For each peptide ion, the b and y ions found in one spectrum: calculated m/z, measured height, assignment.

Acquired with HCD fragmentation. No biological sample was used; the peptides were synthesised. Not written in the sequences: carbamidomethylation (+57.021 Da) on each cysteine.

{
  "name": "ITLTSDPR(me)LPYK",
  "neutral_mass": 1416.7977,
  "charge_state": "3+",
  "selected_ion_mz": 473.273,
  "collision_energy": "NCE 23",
  "mz": [147.1128, 215.1390, 394.2449, 407.2289, 429.2708, 495.2744, 545.7982, 602.3402, 631.3297, 652.8641, 787.4825, 989.5414],
  "intensity": [3, 18, 100, 2, 2, 4, 24, 72, 6, 50, 10, 2],
  "ann": ["y(1)", "b(2)", "y(6) 2+", "y(3)", "b(4)", "y(8) 2+", "y(9) 2+", "y(10) 2+", "b(6)", "y(11) 2+", "y(6)", "y(8)"]
}

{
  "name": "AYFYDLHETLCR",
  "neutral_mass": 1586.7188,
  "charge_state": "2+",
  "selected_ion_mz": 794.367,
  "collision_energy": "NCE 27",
  "mz": [175.1190, 235.1077, 335.1496, 382.1761, 408.1951, 448.2337, 464.7371, 522.2505, 545.2394, 549.2814, 603.7822, 660.2664, 677.3165, 678.3239, 758.8481, 773.3505, 815.3829, 910.4094, 928.4669, 1039.4520, 1043.4939, 1206.5571, 1353.6256],
  "intensity": [19, 64, 15, 43, 14, 9, 22, 9, 5, 41, 46, 18, 100, 87, 22, 13, 100, 15, 55, 12, 53, 45, 28],
  "ann": ["y(1)", "b(2)", "y(2)", "b(3)", "y(6) 2+", "y(3)", "y(7) 2+", "y(8) 2+", "b(4)", "y(4)", "y(9) 2+", "b(5)", "y(10) 2+", "y(5)", "y(11) 2+", "b(6)", "y(6)", "b(7)", "y(7)", "b(8)", "y(8)", "y(9)", "y(10)"]
}

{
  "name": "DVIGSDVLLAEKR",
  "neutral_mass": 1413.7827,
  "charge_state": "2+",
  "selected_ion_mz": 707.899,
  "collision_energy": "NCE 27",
  "mz": [175.1190, 215.1026, 303.2139, 328.1867, 385.2082, 414.7687, 432.2565, 472.2402, 503.2936, 515.7982, 544.3090, 587.2672, 600.8510, 616.3777, 650.3852, 686.3356, 729.4617, 799.4196, 828.5302, 912.5037, 943.5571, 983.5408, 1030.5891, 1087.6106, 1112.5834, 1200.6947],
  "intensity": [5, 42, 14, 13, 7, 1, 8, 5, 17, 7, 31, 7, 100, 21, 9, 9, 26, 6, 15, 3, 16, 2, 17, 72, 1, 17],
  "ann": ["y(1)", "b(2)", "y(2)", "b(3)", "b(4)", "y(7) 2+", "y(3)", "b(5)", "y(4)", "y(9) 2+", "y(10) 2+", "b(6)", "y(11) 2+", "y(5)", "y(12) 2+", "b(7)", "y(6)", "b(8)", "y(7)", "b(9)", "y(8)", "b(10)", "y(9)", "y(10)", "b(11)", "y(11)"]
}

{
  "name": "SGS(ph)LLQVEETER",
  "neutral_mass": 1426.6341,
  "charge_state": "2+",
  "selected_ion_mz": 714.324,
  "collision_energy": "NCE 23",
  "mz": [175.1190, 304.1616, 312.0591, 405.2092, 425.1432, 445.7143, 502.2564, 534.2518, 538.2272, 558.7984, 642.2976, 663.2944, 666.2858, 762.3629, 765.3542, 890.4214, 894.3969, 1003.5055, 1023.4395, 1116.5895],
  "intensity": [5, 6, 6, 13, 4, 1, 3, 19, 18, 1, 1, 68, 12, 73, 10, 100, 3, 42, 2, 6],
  "ann": ["y(1)", "y(2)", "b(3)", "y(3)", "b(4)", "y(7) 2+", "y(8) 2+", "y(4)", "b(5)", "y(9) 2+", "y(10) 2+", "y(5)", "b(6)", "y(6)", "b(7)", "y(7)", "b(8)", "y(8)", "b(9)", "y(9)"]
}

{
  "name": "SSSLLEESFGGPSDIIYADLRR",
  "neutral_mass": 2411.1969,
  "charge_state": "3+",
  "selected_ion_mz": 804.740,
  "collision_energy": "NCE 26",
  "mz": [175.0713, 175.1190, 262.1034, 375.1874, 444.3041, 488.2715, 510.3035, 617.3141, 659.8593, 688.3701, 716.8808, 746.3567, 790.4150, 833.3887, 833.9310, 898.4523, 962.9736, 1019.5156, 1076.0576, 1119.5737],
  "intensity": [2, 2, 5, 12, 5, 9, 3, 4, 7, 22, 53, 3, 34, 2, 61, 64, 100, 49, 6, 5],
  "ann": ["b(2)", "y(1)", "b(3)", "b(4)", "y(3)", "b(5)", "y(8) 2+", "b(6)", "y(11) 2+", "y(12) 2+", "y(13) 2+", "b(7)", "y(14) 2+", "b(8)", "y(15) 2+", "y(16) 2+", "y(17) 2+", "y(18) 2+", "y(19) 2+", "y(20) 2+"]
}

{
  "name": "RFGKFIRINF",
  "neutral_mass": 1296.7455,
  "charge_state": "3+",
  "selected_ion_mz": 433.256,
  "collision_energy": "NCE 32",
  "mz": [166.0863, 280.1292, 304.1768, 318.6844, 361.1983, 375.2265, 453.2770, 489.2932, 509.8191, 549.3143, 566.8405, 636.3616, 662.3984, 749.4457, 809.4669],
  "intensity": [100, 5, 11, 28, 45, 4, 40, 82, 12, 44, 94, 11, 96, 5, 56],
  "ann": ["y(1)", "y(2)", "b(2)", "b(5) 2+", "b(3)", "b(6) 2+", "b(7) 2+", "b(4)", "b(8) 2+", "y(4)", "b(9) 2+", "b(5)", "y(5)", "b(6)", "y(6)"]
}

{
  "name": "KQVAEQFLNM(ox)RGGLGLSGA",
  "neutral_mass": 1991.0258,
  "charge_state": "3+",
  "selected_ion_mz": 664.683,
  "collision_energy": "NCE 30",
  "mz": [147.0764, 234.1084, 257.1608, 342.6874, 347.1925, 356.2292, 404.2140, 416.2216, 427.2664, 556.3090, 681.3533, 684.3675, 709.8641, 738.3748, 787.4421, 794.9169, 823.4276, 831.4359, 879.9696, 923.4857, 944.5200, 951.9963, 1048.5204],
  "intensity": [85, 69, 4, 4, 5, 10, 3, 5, 8, 12, 5, 22, 5, 25, 6, 31, 100, 25, 68, 32, 6, 8, 11],
  "ann": ["y(2)", "y(3)", "b(2)", "b(6) 2+", "y(4)", "b(3)", "y(5)", "b(7) 2+", "b(4)", "b(5)", "b(11) 2+", "b(6)", "b(12) 2+", "b(13) 2+", "y(9)", "b(14) 2+", "b(15) 2+", "b(7)", "b(16) 2+", "b(17) 2+", "b(8)", "b(18) 2+", "y(11)"]
}

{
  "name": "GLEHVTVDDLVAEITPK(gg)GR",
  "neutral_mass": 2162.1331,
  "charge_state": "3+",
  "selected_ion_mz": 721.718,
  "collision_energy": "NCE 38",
  "mz": [171.1128, 175.1190, 232.1404, 286.1692, 300.1554, 336.6930, 426.2165, 437.2143, 474.2783, 483.7300, 536.2827, 540.2720, 571.3311, 589.8062, 625.3248, 637.3304, 672.3787, 736.3988, 785.4628, 851.4258, 914.5054, 966.4527, 985.5425, 1079.5367, 1084.6110, 1178.6052, 1249.6423, 1378.6849],
  "intensity": [15, 24, 6, 23, 6, 5, 2, 20, 5, 7, 40, 9, 100, 2, 2, 20, 79, 14, 65, 14, 51, 92, 93, 70, 14, 8, 5, 6],
  "ann": ["b(2)", "y(1)", "y(2)", "y(4) 2+", "b(3)", "y(5) 2+", "b(8) 2+", "b(4)", "y(3)", "b(9) 2+", "b(5)", "b(10) 2+", "y(4)", "b(11) 2+", "b(12) 2+", "b(6)", "y(5)", "b(7)", "y(6)", "b(8)", "y(7)", "b(9)", "y(8)", "b(10)", "y(9)", "b(11)", "b(12)", "b(13)"]
}

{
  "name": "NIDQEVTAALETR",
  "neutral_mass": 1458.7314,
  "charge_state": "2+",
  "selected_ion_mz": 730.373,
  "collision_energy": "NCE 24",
  "mz": [175.1190, 228.1343, 276.1666, 343.1612, 405.2092, 471.2198, 518.2933, 589.3304, 600.2624, 660.3675, 699.3308, 761.4152, 860.4836, 989.5262, 1117.5848, 1232.6117],
  "intensity": [13, 51, 13, 26, 18, 8, 15, 31, 15, 33, 18, 100, 46, 41, 13, 54],
  "ann": ["y(1)", "b(2)", "y(2)", "b(3)", "y(3)", "b(4)", "y(4)", "y(5)", "b(5)", "y(6)", "b(6)", "y(7)", "y(8)", "y(9)", "y(10)", "y(11)"]
}

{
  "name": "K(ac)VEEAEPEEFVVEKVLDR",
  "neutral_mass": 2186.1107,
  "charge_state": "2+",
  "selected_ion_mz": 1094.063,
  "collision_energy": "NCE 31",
  "mz": [175.1190, 270.1812, 290.1459, 399.2238, 403.2299, 502.2984, 528.2664, 599.3035, 630.3933, 728.3461, 730.3932, 759.4359, 858.5043, 957.5728, 959.4756, 1104.6411, 1233.6837, 1362.7263, 1459.7792, 1588.8217, 1659.8589, 1788.9014, 1917.9440],
  "intensity": [12, 27, 2, 20, 6, 7, 15, 14, 9, 11, 15, 9, 10, 9, 7, 12, 9, 2, 100, 17, 10, 6, 5],
  "ann": ["y(1)", "b(2)", "y(2)", "b(3)", "y(3)", "y(4)", "b(4)", "b(5)", "y(5)", "b(6)", "y(12) 2+", "y(6)", "y(7)", "y(8)", "y(16) 2+", "y(9)", "y(10)", "y(11)", "y(12)", "y(13)", "y(14)", "y(15)", "y(16)"]
}

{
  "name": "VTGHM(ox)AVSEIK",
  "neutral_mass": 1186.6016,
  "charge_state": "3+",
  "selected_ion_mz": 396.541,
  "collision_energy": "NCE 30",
  "mz": [147.1128, 201.1234, 258.1448, 260.1969, 389.2395, 395.2037, 465.7393, 476.2715, 494.2500, 544.7739, 575.3399, 613.2762, 646.3770, 793.4124],
  "intensity": [100, 33, 19, 94, 10, 3, 48, 38, 31, 50, 18, 19, 43, 34],
  "ann": ["y(1)", "b(2)", "b(3)", "y(2)", "y(3)", "b(4)", "y(8) 2+", "y(4)", "y(9) 2+", "y(10) 2+", "y(5)", "b(6)", "y(6)", "y(7)"]
}

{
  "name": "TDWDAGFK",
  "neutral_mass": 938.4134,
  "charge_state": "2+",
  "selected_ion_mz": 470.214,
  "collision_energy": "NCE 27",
  "mz": [147.1128, 217.0819, 294.1812, 351.2027, 362.1767, 403.1612, 419.6901, 422.2398, 518.1882, 537.2667, 723.3461, 838.3730],
  "intensity": [5, 38, 5, 9, 3, 1, 2, 28, 1, 31, 100, 32],
  "ann": ["y(1)", "b(2)", "y(2)", "y(3)", "y(6) 2+", "b(3)", "y(7) 2+", "y(4)", "b(4)", "y(5)", "y(6)", "y(7)"]
}